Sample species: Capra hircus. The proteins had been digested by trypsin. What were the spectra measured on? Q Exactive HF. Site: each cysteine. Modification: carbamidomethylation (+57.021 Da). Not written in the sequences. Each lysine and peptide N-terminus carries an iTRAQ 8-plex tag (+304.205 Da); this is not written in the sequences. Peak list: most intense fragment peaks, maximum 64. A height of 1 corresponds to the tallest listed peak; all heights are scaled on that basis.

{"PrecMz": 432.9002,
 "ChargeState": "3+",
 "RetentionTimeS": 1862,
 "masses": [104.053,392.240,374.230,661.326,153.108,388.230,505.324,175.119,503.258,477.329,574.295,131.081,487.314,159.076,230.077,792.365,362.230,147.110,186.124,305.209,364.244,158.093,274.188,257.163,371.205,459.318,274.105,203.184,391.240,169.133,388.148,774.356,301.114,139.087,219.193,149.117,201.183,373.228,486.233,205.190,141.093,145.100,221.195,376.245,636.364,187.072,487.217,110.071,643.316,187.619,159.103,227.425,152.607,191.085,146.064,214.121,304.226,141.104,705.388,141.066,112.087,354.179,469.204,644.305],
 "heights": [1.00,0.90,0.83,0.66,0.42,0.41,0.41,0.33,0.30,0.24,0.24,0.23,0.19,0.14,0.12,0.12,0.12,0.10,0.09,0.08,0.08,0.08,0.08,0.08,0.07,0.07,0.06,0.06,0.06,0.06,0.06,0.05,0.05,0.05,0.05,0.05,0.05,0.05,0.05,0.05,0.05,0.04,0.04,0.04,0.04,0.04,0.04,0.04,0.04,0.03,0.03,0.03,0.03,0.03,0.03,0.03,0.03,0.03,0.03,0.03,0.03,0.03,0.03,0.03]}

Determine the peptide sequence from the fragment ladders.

Precursor m/z = 432.9002, charge = 3+, neutral mass = 1295.679 Da.

Beginning at water plus a proton (19.018), read the y ions from the C-terminus:
y1 175.119: +156.101 = R
y2 274.188: +99.069 = V
y3 388.230: +114.042 = N
y4 503.258: +115.028 = D
y5 574.295: +71.037 = A
y6 661.326: +87.031 = S
y7 792.365: +131.039 = M
Between the last y ion and the whole peptide (MH+): 504.32 = a gap that may be L/I + S, or T + V, after taking off the terminal +304.21 (this step gives no order)

Series: b; read from: N-terminus; start: a proton (1.007):
b1 392.240: +391.233 = S with the terminal +304.21
b2 505.324: +113.084 = L/I
b3 636.364: +131.040 = M

The spectrum matches SLMSADNVR, whose calculated mass is 1295.681 Da. The ladders do not distinguish L from I.

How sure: 99%
Fragment annotation: imm M at 104.053; imm R-NH3 at 112.087; int(SA-CO) at 131.081; int(SA-H2O) at 141.066; y(1)-NH3 at 158.093; int(SA) at 159.076; y(1) at 175.119; int(NV-CO) at 186.124; int(AD) at 187.072; int(NV) at 214.121; int(DN) at 230.077; y(2)-NH3 at 257.163; int(SAD) at 274.105; y(2) at 274.188; int(ADN) at 301.114; y(3)-NH3 at 371.205; int(SADN) at 388.148; y(3) at 388.230; b(1) at 392.240; a(2) at 477.329; y(4)-NH3 at 486.233; b(2)-H2O at 487.314; y(4) at 503.258; b(2) at 505.324; y(5) at 574.295; b(3) at 636.364; y(6)-H2O at 643.316; y(6)-NH3 at 644.305; y(6) at 661.326; b(4)-H2O at 705.388; y(7)-H2O at 774.356; y(7) at 792.365